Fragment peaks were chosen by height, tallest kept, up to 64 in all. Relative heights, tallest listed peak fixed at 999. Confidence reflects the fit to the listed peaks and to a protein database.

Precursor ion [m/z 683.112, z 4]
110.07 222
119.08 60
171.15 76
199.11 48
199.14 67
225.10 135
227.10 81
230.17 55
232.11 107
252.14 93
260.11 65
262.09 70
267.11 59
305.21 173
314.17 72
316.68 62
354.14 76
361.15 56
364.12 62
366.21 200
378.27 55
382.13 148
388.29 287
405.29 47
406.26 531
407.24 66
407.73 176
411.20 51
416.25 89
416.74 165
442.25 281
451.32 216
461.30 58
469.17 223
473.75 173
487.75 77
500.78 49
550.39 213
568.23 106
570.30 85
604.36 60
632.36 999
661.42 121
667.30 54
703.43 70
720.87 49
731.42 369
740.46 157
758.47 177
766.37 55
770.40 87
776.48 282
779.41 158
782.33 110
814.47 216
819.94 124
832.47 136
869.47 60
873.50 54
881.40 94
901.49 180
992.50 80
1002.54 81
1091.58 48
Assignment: not identified
Neutral mass: 2728.419 Da

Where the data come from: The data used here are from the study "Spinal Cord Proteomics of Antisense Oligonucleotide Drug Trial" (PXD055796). organism=Homo sapiens. Experimental condition: run type: fraction series; material: spinal cord tissue; extract: high-pH reversed-phase peptide fraction; fraction: 55. The protein sample was treated with trypsin for digestion. The measurements used Orbitrap Astral as the mass spectrometer and HCD for fragmentation.